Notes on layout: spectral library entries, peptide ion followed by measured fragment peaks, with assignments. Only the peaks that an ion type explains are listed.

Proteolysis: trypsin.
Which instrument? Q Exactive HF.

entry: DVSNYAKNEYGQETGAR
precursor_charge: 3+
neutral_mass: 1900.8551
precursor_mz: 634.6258
mz: [129.1121,136.0751,158.0918,175.1181,186.0865,187.1070,200.1384,202.0814,215.1025,303.1771,365.1427,404.2227,533.2678,701.3179,718.3487,864.3845,881.4021,1010.4457,1124.4807]
intensity: [921,4591,1086,3093,686,10000,773,1540,1640,920,1278,2521,1479,867,3687,584,1446,1193,1720]
ion: ["immonium R","immonium Y","y1-17","y1","internal GQ","a2","internal AK","internal SN","b2","y3","internal SNY","y4","y5","y7-17","y7","b16^2+","y8","y9","y10"]
How sure: 0.99

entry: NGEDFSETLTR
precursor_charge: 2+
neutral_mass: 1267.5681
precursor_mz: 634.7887
mz: [120.0811,144.0770,155.0452,158.0922,159.0767,172.0721,175.1188,187.0720,187.1440,215.1393,235.1087,259.1400,276.1662,284.0878,301.1149,302.0985,399.1140,490.3013,601.3311,619.3423,688.3581,706.3732,835.4279,853.4426,968.4717,1097.5203]
intensity: [7173,1990,1304,1464,1937,4341,8154,1479,4641,2377,1998,1381,1862,2510,2465,1455,1443,4531,2269,3447,1132,10000,1140,6133,6479,1165]
ion: ["immonium F","a2","b2-17","y1-17","internal GE-28","b2","y1","internal GE","internal TL-28","internal TL","internal FS","y2-17","y2","b3-17","b3","internal GED","b4-17","y4","y5-18","y5","y6-18","y6","y7-18","y7","y8","y9"]
How sure: 0.99